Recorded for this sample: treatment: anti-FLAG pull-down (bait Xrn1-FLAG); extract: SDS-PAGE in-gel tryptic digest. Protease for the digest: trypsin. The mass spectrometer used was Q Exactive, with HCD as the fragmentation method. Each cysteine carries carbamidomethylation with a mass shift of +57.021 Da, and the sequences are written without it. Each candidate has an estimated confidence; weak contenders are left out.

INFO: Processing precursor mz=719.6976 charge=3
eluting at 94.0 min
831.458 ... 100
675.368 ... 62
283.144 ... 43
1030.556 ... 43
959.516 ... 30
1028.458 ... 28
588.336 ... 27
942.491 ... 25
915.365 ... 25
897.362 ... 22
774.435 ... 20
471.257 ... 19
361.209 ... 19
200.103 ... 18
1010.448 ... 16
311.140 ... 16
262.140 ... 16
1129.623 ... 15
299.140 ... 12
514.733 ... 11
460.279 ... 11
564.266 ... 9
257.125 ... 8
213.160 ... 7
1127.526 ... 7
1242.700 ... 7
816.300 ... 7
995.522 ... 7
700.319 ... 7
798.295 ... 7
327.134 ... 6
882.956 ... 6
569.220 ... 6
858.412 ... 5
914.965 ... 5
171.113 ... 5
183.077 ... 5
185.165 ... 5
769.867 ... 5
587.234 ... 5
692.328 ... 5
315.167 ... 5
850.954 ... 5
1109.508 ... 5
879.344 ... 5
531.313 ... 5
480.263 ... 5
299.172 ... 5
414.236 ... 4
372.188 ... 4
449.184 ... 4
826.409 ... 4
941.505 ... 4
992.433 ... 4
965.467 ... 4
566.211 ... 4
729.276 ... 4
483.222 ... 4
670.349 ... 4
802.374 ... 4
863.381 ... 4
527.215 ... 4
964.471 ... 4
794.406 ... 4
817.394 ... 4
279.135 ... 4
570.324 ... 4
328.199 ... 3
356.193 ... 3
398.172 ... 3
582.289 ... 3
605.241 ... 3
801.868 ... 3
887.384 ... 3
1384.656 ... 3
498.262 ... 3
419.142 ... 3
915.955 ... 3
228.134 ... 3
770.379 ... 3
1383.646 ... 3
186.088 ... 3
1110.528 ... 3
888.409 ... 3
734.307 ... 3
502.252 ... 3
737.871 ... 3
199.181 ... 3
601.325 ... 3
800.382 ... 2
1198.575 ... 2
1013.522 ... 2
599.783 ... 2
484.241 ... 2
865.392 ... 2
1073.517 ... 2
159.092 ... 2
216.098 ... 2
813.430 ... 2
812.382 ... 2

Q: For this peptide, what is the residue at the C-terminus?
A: The residue is lysine (K).

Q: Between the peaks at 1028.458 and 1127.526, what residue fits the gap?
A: Difference 99.068, in line with valine (V) (residue mass 99.068).

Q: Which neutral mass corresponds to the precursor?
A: The value is 2156.071 Da, the product of (m/z − 1.00728) and 3.

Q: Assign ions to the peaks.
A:
- 262.140: y2
- 361.209: y3
- 460.279: y4
- 531.313: y5
- 588.336: y6
- 675.368: y7
- 774.435: y8
- 831.458: y9
- 959.516: y10
- 480.263: y10²⁺
- 1030.556: y11
- 1129.623: y12
- 1242.700: y13
- 311.140: b2
- 398.172: b3
- 527.215: b4
- 729.276: b6
- 816.300: b7
- 915.365: b8
- 1028.458: b9
- 1127.526: b10
- 1198.575: b11
- 1383.646: b13
- 570.324: y6-H2O
- 941.505: y10-H2O
- 942.491: y10-NH3
- 471.257: y10-H2O²⁺
- 1013.522: y11-NH3
- 914.965: y19-H2O²⁺
- 798.295: b7-H2O
- 897.362: b8-H2O
- 1010.448: b9-H2O
- 1109.508: b10-H2O
- 283.144: a2
- 887.384: a8
- 171.113: internal VA
- 185.165: internal VL-CO
- 186.088: internal QG
- 200.103: internal AQ
- 213.160: internal VL
- 216.098: internal SGA
- 228.134: internal GAV
- 257.125: internal AQG
- 299.172: internal VAQ
- 315.167: internal VSGA
- 356.193: internal VAQG
- 372.188: internal QGVS
- 419.142: internal SESD
- 1384.656: b13+i

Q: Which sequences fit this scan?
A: YFSESDSVLVAQGVSGAVVDK (near certain, 99%)